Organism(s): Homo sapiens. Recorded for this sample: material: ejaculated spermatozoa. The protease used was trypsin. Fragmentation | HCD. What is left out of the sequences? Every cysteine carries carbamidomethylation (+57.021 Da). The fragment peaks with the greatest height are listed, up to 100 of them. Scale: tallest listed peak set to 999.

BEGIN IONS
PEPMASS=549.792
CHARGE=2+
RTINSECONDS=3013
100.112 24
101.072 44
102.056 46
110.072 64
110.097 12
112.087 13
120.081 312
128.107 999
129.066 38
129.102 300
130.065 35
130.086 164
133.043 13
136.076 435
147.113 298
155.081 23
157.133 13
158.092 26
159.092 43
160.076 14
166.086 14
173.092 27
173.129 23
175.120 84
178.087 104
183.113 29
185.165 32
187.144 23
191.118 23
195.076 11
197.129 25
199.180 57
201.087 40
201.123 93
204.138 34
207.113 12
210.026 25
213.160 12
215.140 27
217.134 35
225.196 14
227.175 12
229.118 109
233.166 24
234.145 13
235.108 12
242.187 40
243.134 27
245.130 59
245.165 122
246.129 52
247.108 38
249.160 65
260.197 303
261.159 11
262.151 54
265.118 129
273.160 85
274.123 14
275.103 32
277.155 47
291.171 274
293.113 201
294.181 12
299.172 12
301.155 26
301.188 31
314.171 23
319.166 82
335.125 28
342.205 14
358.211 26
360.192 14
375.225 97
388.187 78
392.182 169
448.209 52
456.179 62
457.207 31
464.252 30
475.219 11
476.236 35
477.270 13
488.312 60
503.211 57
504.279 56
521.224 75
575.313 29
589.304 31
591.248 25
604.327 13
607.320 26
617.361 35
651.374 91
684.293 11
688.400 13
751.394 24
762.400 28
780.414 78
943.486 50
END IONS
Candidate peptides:
- (+42.01)-LYEYLDIK, 99%
Chemical formula: C53H79N9O16
Explained intensity: 64%
Cleavages seen: 7 of 7
Observed mass: 1097.569 Da
Order not fixed by the main ion series: none
Peaks accounted for:
ion	m/z
imm. E	102.056
a1	128.107
y1-H2O	129.102
y1-NH3	130.086
imm. Y	136.076
y1	147.113
internal LD-CO	201.123
internal LD	229.118
y2-H2O	242.187
internal YL-CO	249.160
y2	260.197
internal YE-CO	265.118
internal YE-H2O	275.103
internal YL	277.155
a2	291.171
internal YE	293.113
b2-H2O	301.155
b2	319.166
internal LDI	342.205
y3	375.225
internal YLD	392.182
b3	448.209
internal YEY	456.179
y4	488.312
internal EYLD	521.224
y5	651.374
y6-H2O	762.400
y6	780.414
y7	943.486